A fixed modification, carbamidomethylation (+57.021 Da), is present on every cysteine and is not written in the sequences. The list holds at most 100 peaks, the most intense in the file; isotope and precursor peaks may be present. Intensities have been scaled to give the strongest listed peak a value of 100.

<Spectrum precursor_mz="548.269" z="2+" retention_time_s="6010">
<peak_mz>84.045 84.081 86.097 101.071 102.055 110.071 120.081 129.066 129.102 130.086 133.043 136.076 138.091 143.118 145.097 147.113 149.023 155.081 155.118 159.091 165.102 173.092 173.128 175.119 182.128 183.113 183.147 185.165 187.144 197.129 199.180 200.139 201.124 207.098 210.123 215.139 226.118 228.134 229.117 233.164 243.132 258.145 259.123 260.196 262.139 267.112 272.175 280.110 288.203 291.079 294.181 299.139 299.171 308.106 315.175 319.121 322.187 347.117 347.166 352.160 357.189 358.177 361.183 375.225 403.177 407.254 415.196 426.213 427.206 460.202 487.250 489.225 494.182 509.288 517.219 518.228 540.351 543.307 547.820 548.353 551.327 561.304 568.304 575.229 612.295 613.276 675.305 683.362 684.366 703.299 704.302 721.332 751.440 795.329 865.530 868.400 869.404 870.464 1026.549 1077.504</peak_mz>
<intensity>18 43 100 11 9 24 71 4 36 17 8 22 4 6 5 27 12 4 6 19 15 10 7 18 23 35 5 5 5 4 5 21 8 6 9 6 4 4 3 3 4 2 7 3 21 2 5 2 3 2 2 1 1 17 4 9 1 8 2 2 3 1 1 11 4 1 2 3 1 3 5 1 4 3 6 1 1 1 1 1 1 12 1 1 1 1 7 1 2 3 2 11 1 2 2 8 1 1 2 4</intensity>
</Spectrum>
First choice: QVFCWLDK - confident
Elemental formula: C51H74N12O13S | Monoisotopic mass: 1094.5219 Da | Intensity explained: 61% | Bonds covered: 6 of 7 | Organism: Schistosoma mansoni | Observed mass: 1094.523 Da | Residues whose order the peaks leave open: Q1-V2
Explained peaks: 86.097 is L/I immonium, 120.081 is F immonium, 84.081 is K-NH3 immonium, 129.102 is y1-H2O, 147.113 is y1, 262.139 is y2, 200.139 is a2, 159.091 is W immonium, 84.045 is Q-NH3 immonium, 130.086 is y1-NH3, 308.106 is int. FC, 561.304 is y4, 101.071 is a1, 375.225 is y3, 721.332 is y5, 210.123 is b2-H2O, 319.121 is int. CW-CO, 201.124 is int. LD-CO, 133.043 is C(cam) immonium, 347.117 is int. CW, 868.400 is y6, 517.219 is b4-H2O, 494.182 is int. FCW, 228.134 is b2, 229.117 is int. LD, 703.299 is b5-H2O, 460.202 is int. CWL, 357.189 is b3-H2O, 704.302 is b5-H2O iso1, 415.196 is int. WLD, 280.110 is int. FC-CO, 358.177 is b3-NH3, 869.404 is y6 iso1, 575.229 is int. CWLD

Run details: Species: Schistosoma mansoni. Sample details: material: male head; time: adult, 45 days after mouse infection; sex: male. Digest: trypsin.